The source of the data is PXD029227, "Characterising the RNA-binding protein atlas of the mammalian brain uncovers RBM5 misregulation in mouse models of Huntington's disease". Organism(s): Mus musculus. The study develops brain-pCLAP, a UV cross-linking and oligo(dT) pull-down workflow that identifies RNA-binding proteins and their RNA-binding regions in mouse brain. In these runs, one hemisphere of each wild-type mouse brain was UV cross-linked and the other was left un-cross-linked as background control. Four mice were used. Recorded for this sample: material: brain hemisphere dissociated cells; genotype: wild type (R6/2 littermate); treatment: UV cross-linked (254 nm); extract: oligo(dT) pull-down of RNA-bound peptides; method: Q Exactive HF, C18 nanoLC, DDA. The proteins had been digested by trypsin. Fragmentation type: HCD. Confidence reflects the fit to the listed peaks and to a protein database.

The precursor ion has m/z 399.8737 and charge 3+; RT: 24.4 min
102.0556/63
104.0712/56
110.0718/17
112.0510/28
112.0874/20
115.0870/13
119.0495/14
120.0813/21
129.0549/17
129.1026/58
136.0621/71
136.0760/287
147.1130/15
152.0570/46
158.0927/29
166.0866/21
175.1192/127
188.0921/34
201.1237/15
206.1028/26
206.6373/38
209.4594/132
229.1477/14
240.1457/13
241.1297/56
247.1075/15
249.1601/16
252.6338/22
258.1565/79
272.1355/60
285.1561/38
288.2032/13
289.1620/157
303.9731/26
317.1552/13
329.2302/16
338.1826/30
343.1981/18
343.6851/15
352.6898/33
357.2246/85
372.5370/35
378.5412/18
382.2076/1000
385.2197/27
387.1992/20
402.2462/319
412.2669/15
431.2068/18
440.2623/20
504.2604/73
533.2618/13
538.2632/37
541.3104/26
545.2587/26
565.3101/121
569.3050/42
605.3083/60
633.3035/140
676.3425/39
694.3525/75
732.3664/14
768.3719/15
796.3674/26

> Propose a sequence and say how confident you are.
TRVM[+15.9949]EYINR
Estimated probability: 99%

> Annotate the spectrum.
m/z 102.0556: imm. E
m/z 112.0874: imm. R-NH3
m/z 136.0760: imm. Y
m/z 158.0927: y1-NH3
m/z 175.1192: y1
m/z 240.1457: b2-H2O
m/z 241.1297: b2-NH3
m/z 252.6338: b4 2+
m/z 258.1565: b2
m/z 272.1355: y2-NH3
m/z 289.1620: y2
m/z 317.1552: b5 2+
m/z 329.2302: a3
m/z 357.2246: b3
m/z 378.5412: parent-CH4SO 3+
m/z 385.2197: y3-NH3
m/z 402.2462: y3
m/z 440.2623: b4-CH4SO
m/z 504.2604: b4
m/z 565.3101: y4
m/z 569.3050: b5-CH4SO
m/z 605.3083: a5
m/z 633.3035: b5
m/z 676.3425: y5-H2O
m/z 694.3525: y5
m/z 732.3664: b6-CH4SO
m/z 768.3719: a6
m/z 796.3674: b6

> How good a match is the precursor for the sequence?
m/z (calc) = 399.8730; error = +1.7 ppm.

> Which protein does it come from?
Clathrin heavy chain 1 (Cltc, Q68FD5), residues 1038 to 1046; it is shared, with other genes numbering 1.

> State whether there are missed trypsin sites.
1 left uncut: after R2.

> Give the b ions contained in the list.
b2, b3, b4, b5 and b6.